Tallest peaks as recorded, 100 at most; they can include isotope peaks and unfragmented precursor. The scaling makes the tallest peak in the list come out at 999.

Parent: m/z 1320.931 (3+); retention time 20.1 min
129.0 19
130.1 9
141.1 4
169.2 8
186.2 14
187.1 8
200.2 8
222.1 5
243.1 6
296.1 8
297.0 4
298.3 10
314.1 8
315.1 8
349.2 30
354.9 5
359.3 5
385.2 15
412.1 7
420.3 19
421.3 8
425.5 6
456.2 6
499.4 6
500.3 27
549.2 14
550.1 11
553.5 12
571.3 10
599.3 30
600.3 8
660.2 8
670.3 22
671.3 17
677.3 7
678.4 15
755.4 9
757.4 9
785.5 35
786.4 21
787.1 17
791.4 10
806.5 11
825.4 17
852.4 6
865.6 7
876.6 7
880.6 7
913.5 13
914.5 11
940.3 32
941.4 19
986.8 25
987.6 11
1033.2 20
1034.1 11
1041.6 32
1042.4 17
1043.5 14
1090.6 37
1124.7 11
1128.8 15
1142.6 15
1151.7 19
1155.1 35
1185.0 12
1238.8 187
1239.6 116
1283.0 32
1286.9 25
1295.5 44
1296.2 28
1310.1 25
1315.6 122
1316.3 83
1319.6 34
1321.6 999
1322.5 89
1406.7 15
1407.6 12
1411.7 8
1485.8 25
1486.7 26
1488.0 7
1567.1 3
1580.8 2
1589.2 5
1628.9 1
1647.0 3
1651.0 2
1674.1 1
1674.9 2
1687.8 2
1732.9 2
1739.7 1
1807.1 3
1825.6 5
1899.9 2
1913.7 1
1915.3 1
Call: GKQADVADQQTTELPAENGETENQSPASEEEKEAKSD
Chance of being right: 99%
Modified residues: none | Calculated mass: 3959.7628 Da | Share of listed intensity explained: 24% | Bond coverage: 18 of 36 | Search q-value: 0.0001 | Protein's organism: Mus musculus | Residues the ladder does not order: G1-K2, A7-D8, T12-E13, P15-Q24, S25-A27, S28-E30, K35-D37
Assigned peaks: 1238.8: y23++ | 1295.5: y24++ | 785.5: b8+ | 1041.6: b10+ | 599.3: b6+ | 349.2: y3+ | 500.3: b5+ | 1486.7: b14+ isotope | 1485.8: b14+ | 786.4: b8+ isotope | 1151.7: y10+ | 420.3: y4+ | 1042.4: b10+ isotope | 1142.6: b11+ | 1406.7: y13+ | 385.2: b4+ | 549.2: y5+ | 186.2: b2+ | 913.5: b9+ | 1407.6: y13+ isotope | 806.5: y7+ | 757.4: a8+ | 314.1: b3+ | 296.1: b3-H2O+ | 600.3: b6+ isotope | 169.2: b2-NH3+ | 677.3: y6+

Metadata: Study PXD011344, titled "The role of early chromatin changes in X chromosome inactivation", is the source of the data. Material from Mus musculus was analysed. Conditions of this sample: strain: TX1072 female embryonic stem cell line or derived clone; material: embryonic stem cell nuclear extract; extract: anti-FLAG immunoprecipitation, on-bead digest. The protease here was trypsin. These are HCD spectra acquired on Orbitrap Fusion. Fragment tolerance: 0.5 m/z.